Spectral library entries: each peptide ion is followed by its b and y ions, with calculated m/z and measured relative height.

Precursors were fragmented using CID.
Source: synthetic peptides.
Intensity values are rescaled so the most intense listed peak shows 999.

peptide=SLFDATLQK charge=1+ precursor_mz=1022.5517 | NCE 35
348.192  40 b3+ | 388.255  366 y3+ | 463.219  145 b4+ | 489.303  496 y4+ | 534.256  129 b5+ | 560.340  999 y5+ | 635.304  310 b6+ | 675.367  380 y6+ |
748.388  316 b7+ | 822.436  527 y7+ | 876.446  192 b8+ | 935.520  38 y8+

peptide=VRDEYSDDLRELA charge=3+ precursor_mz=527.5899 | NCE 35
186.106  1 b3++ | 203.139  16 y2+ | 256.177  4 b2+ | 301.187  7 y5++ | 332.158  24 b5++ | 332.182  24 y3+ | 358.701  33 y6++ | 371.204  15 b3+ |
375.674  57 b6++ | 416.214  52 y7++ | 433.188  120 b7++ | 459.730  31 y8++ | 490.701  122 b8++ | 500.246  15 b4+ | 541.262  6 y9++ | 547.243  98 b9++ |
601.367  60 y5+ | 625.294  100 b10++ | 663.296  39 y11++ | 663.310  39 b5+ | 689.815  692 b11++ | 716.394  63 y6+ | 741.347  2 y12++ | 746.357  999 b12++ |
750.342  37 b6+ | 831.421  34 y7+ | 865.369  53 b7+ | 918.453  10 y8+ | 980.396  21 b8+

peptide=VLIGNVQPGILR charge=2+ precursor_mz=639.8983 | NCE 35
213.160  80 b2+ | 288.203  181 y2+ | 326.244  55 b3+ | 342.214  3 y6++ | 383.265  32 b4+ | 391.748  1 y7++ | 401.287  13 y3+ | 448.769  10 y8++ |
458.309  21 y4+ | 477.280  11 y9++ | 497.308  59 b5+ | 533.822  801 y10++ | 555.361  999 y5+ | 590.364  47 y11++ | 596.377  198 b6+ | 683.420  652 y6+ |
724.435  374 b7+ | 782.488  161 y7+ | 821.488  9 b8+ | 878.509  8 b9+ | 896.531  141 y8+ | 953.553  440 y9+ | 991.594  159 b10+ | 1066.637  138 y10+ |
1104.678  37 b11+

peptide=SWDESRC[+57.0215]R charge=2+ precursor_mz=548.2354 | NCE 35
175.119  144 y1+ | 274.119  212 b2+ | 289.645  448 y4++ | 335.150  144 y2+ | 354.166  999 y5++ | 381.164  10 b6++ | 389.146  129 b3+ | 411.680  270 y6++ |
491.251  89 y3+ | 504.719  282 y7++ | 518.188  251 b4+ | 578.283  99 y4+ | 605.220  12 b5+ | 707.325  50 y5+ | 761.321  116 b6+ | 822.352  61 y6+ |
921.352  215 b7+ | 1008.432  1 y7+

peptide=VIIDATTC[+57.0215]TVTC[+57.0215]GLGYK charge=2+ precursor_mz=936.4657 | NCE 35
310.176  30 y2+ | 326.244  9 b3+ | 367.198  330 y3+ | 441.271  75 b4+ | 449.229  3 y8++ | 480.282  53 y4+ | 512.308  98 b5+ | 537.303  238 y5+ |
613.356  94 b6+ | 630.292  33 y11++ | 680.815  23 y12++ | 697.334  628 y6+ | 714.403  111 b7+ | 716.334  24 y13++ | 773.847  93 y14++ | 798.381  999 y7+ |
830.389  439 y15++ | 874.434  197 b8+ | 897.450  370 y8+ | 975.482  94 b9+ | 998.498  423 y9+ | 1074.550  220 b10+ | 1158.528  645 y10+ | 1175.598  125 b11+ |
1259.576  470 y11+ | 1335.628  81 b12+ | 1360.624  327 y12+ | 1392.650  192 b13+ | 1431.661  130 y13+ | 1505.734  308 b14+ | 1546.688  176 y14+ | 1562.755  74 b15+ |
1659.772  47 y15+ | 1725.819  140 b16+

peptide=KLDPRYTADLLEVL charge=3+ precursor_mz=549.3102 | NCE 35
231.170  41 y2+ | 242.186  1 b2+ | 357.213  29 b3+ | 360.213  8 y3+ | 387.219  1 b6++ | 437.743  1 b7++ | 454.266  1 b4+ | 586.381  1 y5+ |
587.317  10 b10++ | 596.832  1 y10++ | 610.367  1 b5+ | 643.859  59 b11++ | 645.359  21 y11++ | 701.408  7 y6+ | 702.872  2 y12++ | 708.380  671 b12++ |
757.914  999 b13++ | 759.414  322 y13++ | 772.445  1 y7+ | 773.430  1 b6+ | 873.493  1 y8+ | 1060.542  1 b9+

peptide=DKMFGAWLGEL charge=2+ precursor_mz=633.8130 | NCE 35
244.129  49 b2+ | 261.145  279 y2+ | 290.133  3 b5++ | 318.166  123 y3+ | 375.170  115 b3+ | 431.250  250 y4+ | 475.234  147 b8++ | 522.238  444 b4+ |
568.266  397 b10++ | 579.260  109 b5+ | 617.329  999 y5+ | 650.297  912 b6+ | 688.366  72 y6+ | 745.388  331 y7+ | 836.376  432 b7+ | 892.456  193 y8+ |
949.460  561 b8+ | 1006.482  114 b9+ | 1023.497  166 y9+ | 1135.524  231 b10+ | 1151.592  1 y10+

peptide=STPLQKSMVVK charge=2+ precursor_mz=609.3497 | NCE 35
189.087  5 b2+ | 246.181  17 y2+ | 282.165  1 y5++ | 286.140  2 b3+ | 328.192  1 b6++ | 345.250  6 y3+ | 346.212  2 y6++ | 399.224  6 b4+ |
410.241  5 y7++ | 437.229  1 b8++ | 466.784  20 y8++ | 476.290  11 y4+ | 486.763  5 b9++ | 515.310  999 y9++ | 527.282  12 b5+ | 536.297  5 b10++ |
563.322  39 y5+ | 565.834  14 y10++ | 655.377  4 b6+ | 691.417  38 y6+ | 742.409  6 b7+ | 819.476  47 y7+ | 873.450  5 b8+ | 932.560  13 y8+ |
972.518  26 b9+ | 1029.613  71 y9+ | 1071.587  29 b10+

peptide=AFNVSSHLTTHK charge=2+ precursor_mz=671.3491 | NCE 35
219.113  48 b2+ | 284.172  44 y2+ | 333.156  216 b3+ | 368.709  10 y6++ | 372.177  7 b7++ | 385.219  106 y3+ | 412.225  4 y7++ | 432.224  108 b4+ |
455.741  55 y8++ | 479.243  1 b9++ | 486.267  223 y4+ | 505.275  65 y9++ | 519.256  45 b5+ | 529.767  4 b10++ | 562.296  543 y10++ | 598.296  176 b11++ |
599.351  151 y5+ | 606.288  27 b6+ | 635.831  115 y11++ | 736.410  216 y6+ | 743.347  107 b7+ | 823.442  298 y7+ | 856.431  300 b8+ | 910.474  999 y8+ |
957.479  149 b9+ | 1009.543  190 y9+ | 1058.526  104 b10+ | 1123.585  138 y10+ | 1195.585  113 b11+ | 1270.654  2 y11+

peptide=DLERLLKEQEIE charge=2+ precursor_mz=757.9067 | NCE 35
229.118  7 b2+ | 261.145  23 y2+ | 358.161  13 b3+ | 388.195  8 y6++ | 390.187  9 y3+ | 434.766  12 b7++ | 499.287  52 b8++ | 501.279  24 y8++ |
514.262  104 b4+ | 518.246  34 y4+ | 563.317  60 b9++ | 579.330  64 y9++ | 627.346  273 b5+ | 627.838  273 b10++ | 643.851  53 y10++ | 647.288  30 y5+ |
684.380  429 b11++ | 700.393  619 y11++ | 740.430  999 b6+ | 775.383  126 y6+ | 868.525  312 b7+ | 888.467  31 y7+ | 997.568  146 b8+ | 1001.551  25 y8+ |
1125.626  84 b9+ | 1157.652  12 y9+ | 1254.669  38 b10+ | 1286.695  4 y10+ | 1367.753  8 b11+ | 1399.779  1 y11+

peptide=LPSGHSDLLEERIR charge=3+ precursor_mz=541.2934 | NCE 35
175.119  15 y1+ | 211.144  33 b2+ | 222.656  18 y3++ | 287.177  112 y4++ | 288.203  19 y2+ | 298.176  20 b3+ | 347.661  9 b7++ | 351.698  4 y5++ |
355.198  11 b4+ | 404.203  12 b8++ | 408.240  7 y6++ | 444.304  22 y3+ | 460.745  6 b9++ | 464.782  483 y7++ | 492.257  32 b5+ | 522.296  150 y8++ |
525.267  39 b10++ | 565.812  83 y9++ | 573.347  7 y4+ | 579.289  6 b6+ | 589.788  8 b11++ | 634.341  102 y10++ | 662.852  230 y11++ | 667.839  25 b12++ |
694.315  101 b7+ | 702.389  26 y5+ | 706.368  999 y12++ | 724.381  40 b13++ | 754.894  508 y13++ | 807.400  7 b8+ | 815.473  4 y6+ | 920.484  5 b9+ |
928.557  17 y7+ | 1049.526  23 b10+ | 1178.569  3 b11+

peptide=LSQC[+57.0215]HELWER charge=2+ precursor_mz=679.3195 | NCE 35
201.123  4 b2+ | 304.162  144 y2+ | 329.182  24 b3+ | 378.161  1 b6++ | 435.217  97 y6++ | 489.213  46 b4+ | 490.241  418 y3+ | 515.232  181 y7++ |
579.261  136 y8++ | 592.264  22 b9++ | 603.325  424 y4+ | 622.777  999 y9++ | 626.271  140 b5+ | 732.367  436 y5+ | 755.314  222 b6+ | 868.398  220 b7+ |
869.426  681 y6+ | 1029.457  452 y7+ | 1054.477  97 b8+ | 1157.516  65 y8+ | 1183.520  154 b9+ | 1244.548  19 y9+

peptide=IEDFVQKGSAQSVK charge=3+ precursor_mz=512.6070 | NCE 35
147.113  1 y1+ | 231.140  2 y4++ | 243.134  136 b2+ | 246.181  2 y2+ | 266.658  1 y5++ | 310.174  3 y6++ | 333.213  8 y3+ | 338.685  4 y7++ |
358.161  30 b3+ | 402.732  27 y8++ | 430.729  2 b7++ | 459.240  19 b8++ | 461.272  12 y4+ | 466.762  33 y9++ | 502.756  8 b9++ | 505.229  8 b4+ |
516.296  3 y10++ | 532.309  19 y5+ | 538.275  1 b10++ | 589.830  104 y11++ | 602.304  5 b11++ | 604.298  17 b5+ | 619.341  22 y6+ | 647.344  999 y12++ |
676.362  77 y7+ | 695.354  4 b13++ | 711.865  739 y13++ | 732.356  12 b6+ | 804.457  16 y8+ | 860.451  3 b7+ | 917.473  1 b8+ | 932.516  5 y9+ |
1004.505  1 b9+ | 1031.584  1 y10+ | 1075.542  1 b10+